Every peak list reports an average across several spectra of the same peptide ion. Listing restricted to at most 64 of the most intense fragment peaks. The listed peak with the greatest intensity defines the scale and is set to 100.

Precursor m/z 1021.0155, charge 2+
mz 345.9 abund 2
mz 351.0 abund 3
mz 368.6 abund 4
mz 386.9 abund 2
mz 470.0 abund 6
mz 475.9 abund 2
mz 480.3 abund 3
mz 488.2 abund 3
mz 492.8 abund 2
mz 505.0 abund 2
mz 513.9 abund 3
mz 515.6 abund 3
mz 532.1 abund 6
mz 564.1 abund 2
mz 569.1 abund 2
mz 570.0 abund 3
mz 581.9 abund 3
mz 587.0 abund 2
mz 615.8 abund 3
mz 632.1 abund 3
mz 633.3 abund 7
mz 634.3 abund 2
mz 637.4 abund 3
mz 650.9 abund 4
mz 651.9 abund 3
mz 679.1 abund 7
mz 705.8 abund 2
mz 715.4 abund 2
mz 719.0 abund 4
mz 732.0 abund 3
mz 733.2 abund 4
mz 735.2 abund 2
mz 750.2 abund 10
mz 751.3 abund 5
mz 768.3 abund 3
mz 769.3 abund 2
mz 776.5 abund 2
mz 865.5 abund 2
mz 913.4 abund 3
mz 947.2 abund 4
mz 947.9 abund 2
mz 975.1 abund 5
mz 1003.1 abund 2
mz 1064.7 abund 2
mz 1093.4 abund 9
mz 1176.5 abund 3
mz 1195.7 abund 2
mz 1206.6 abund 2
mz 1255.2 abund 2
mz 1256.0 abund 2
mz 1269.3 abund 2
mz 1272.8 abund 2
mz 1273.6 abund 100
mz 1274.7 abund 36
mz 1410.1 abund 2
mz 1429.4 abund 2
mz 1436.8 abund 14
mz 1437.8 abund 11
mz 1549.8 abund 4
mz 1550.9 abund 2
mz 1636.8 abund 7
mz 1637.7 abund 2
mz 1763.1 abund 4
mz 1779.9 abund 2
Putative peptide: FASVSLYPSNEDVSLAVSR, probability 0.99
Modifications: none | Theoretical neutral mass: 2040.0164 Da | Explained intensity: 60% | Bonds covered: 7 of 18 | Source protein: Glutamate receptor ionotropic, kainate 5 (Grik5, Q63273) | Location: 133-151 | Species: Rattus norvegicus
Peak identities: [(488.2, "y9(2+)"), (637.4, "y12(2+)"), (719.0, "y13(2+)"), (750.2, "b7-18"), (751.3, "b7-18 isotope"), (768.3, "b7"), (769.3, "b7 isotope"), (1176.5, "y11"), (1273.6, "y12"), (1274.7, "y12 isotope"), (1436.8, "y13"), (1437.8, "y13 isotope"), (1549.8, "y14"), (1550.9, "y14 isotope"), (1636.8, "y15"), (1637.7, "y15 isotope"), (1779.9, "b17")]

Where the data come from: The sample was obtained from Rattus norvegicus. Ions fragmented via CID. Fragments were measured at unit resolution, so match them within 0.5 m/z.